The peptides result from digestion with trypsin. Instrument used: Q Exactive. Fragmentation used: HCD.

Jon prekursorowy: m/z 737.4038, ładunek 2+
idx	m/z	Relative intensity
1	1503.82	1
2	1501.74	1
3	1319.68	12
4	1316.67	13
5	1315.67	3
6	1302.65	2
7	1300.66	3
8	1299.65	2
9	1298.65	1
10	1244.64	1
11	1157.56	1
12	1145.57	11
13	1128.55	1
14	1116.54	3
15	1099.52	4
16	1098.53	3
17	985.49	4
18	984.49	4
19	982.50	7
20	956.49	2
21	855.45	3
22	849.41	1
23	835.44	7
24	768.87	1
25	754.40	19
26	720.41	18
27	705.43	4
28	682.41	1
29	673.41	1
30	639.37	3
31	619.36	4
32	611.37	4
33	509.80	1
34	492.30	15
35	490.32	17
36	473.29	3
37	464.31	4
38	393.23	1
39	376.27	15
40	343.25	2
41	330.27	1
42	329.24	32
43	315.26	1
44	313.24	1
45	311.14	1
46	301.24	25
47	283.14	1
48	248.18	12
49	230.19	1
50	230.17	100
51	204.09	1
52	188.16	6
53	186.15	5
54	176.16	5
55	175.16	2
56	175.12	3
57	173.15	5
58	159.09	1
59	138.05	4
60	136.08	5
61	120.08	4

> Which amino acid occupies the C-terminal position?
Lysine [K].

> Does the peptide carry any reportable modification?
Yes. To be listed: a TMT 6/10/11-plex tag on the N-terminus and a TMT 6/10/11-plex tag on K8.

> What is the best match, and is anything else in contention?
(tmt)-VYFDTENK(tmt) [0.99]

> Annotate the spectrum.
y_1 376.27; y_2 490.32; y_3 619.36; y_4 720.41; y_5 835.44; y_6 982.50; y_7 1145.57; b_1 329.24; b_2 492.30; b_3 639.37; b_4 754.40; b_5 855.45; b_6 984.49; b_7 1098.53; y_2-17 473.29; a_1 301.24; a_2 464.31; a_3 611.37; a_6 956.49; internal YF-28 283.14; internal YF 311.14; F immonium 120.08; Y immonium 136.08; cleaved tag 230.17; b_6 isotope 985.49

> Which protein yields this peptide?
Elongation factor G, mitochondrial (GFM1, Q96RP9), residues 482 to 489.